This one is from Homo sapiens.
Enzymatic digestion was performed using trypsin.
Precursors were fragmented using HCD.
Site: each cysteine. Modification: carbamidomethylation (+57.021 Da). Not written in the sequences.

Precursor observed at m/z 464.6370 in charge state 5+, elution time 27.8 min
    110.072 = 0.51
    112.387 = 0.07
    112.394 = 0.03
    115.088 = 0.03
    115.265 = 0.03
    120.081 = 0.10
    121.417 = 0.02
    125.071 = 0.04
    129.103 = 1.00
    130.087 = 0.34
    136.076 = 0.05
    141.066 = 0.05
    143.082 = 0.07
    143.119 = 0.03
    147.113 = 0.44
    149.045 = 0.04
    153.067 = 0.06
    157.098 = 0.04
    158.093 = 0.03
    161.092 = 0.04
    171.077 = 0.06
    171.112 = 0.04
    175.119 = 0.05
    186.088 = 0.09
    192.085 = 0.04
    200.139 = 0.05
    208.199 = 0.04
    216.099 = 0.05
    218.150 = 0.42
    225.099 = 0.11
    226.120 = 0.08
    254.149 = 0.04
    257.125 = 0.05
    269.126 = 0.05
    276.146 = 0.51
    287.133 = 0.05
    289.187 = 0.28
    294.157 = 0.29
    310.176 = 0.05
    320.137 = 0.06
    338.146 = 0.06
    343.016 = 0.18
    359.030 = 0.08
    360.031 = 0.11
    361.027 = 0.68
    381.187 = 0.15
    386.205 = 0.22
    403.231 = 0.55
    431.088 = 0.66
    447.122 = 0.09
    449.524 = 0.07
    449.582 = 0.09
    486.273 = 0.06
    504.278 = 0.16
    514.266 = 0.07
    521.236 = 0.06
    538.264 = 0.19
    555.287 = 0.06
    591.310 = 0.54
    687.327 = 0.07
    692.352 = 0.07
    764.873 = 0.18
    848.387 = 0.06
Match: GVHSGKMDENRFVAVTSTNAAK
Confidence: 0.99
Theoretical neutral mass: 2318.1437 Da | Error: +2.1 ppm | Backbone bonds with an ion: 11 of 21 | Protein match: Dihydropyrimidinase (DPYS, Q14117) | Protein positions: 363-384 | Taxon: Homo sapiens | Precursor neutral mass: 2318.149 Da | Order not shown by the fragments: G1-V2, G5-A14
Fragment matches:
mz,ion
129.103,a2
403.231,y4
591.310,y6
276.146,b3-H2O
110.072,imm H
147.113,y1
218.150,y2
130.087,y1-NH3
294.157,b3
289.187,y3
386.205,y4-NH3
764.873,b14++
504.278,y5
381.187,b4
225.099,internal HS
120.081,imm F
186.088,internal NA
692.352,y7
143.082,internal AA
486.273,y5-H2O
257.125,internal NAA
216.099,internal TN
287.133,internal TNA
269.126,internal TNA-H2O
200.139,y2-H2O
171.112,internal VA
157.098,b2
158.093,internal NA-CO
143.119,internal VA-CO
115.088,internal AA-CO